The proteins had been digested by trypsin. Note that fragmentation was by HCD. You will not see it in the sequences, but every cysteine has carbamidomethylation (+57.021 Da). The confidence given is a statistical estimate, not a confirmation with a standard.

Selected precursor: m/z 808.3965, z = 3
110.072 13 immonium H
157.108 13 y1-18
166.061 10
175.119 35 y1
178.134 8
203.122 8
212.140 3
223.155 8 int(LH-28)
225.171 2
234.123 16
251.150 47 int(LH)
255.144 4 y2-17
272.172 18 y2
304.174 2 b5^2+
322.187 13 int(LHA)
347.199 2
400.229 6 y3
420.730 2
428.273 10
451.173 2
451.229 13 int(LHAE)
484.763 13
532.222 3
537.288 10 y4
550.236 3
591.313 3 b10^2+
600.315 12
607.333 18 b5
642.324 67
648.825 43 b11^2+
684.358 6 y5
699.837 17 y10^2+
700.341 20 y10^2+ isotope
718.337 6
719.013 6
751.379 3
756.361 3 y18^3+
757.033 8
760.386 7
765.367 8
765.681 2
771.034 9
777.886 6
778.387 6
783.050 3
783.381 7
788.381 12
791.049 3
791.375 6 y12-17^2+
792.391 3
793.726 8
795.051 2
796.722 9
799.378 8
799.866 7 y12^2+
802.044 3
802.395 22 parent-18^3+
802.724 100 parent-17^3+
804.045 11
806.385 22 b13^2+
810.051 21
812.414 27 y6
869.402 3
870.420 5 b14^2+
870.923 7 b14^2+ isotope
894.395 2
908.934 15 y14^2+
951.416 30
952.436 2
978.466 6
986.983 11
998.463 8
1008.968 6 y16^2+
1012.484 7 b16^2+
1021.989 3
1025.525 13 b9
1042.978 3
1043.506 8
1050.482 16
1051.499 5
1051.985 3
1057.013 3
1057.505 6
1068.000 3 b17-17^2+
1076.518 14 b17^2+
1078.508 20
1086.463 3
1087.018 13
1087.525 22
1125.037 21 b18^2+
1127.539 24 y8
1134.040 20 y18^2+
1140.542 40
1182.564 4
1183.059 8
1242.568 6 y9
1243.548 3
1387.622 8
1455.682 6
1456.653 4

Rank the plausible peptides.
RLHAEFAAERDWEQFHQPR (99%)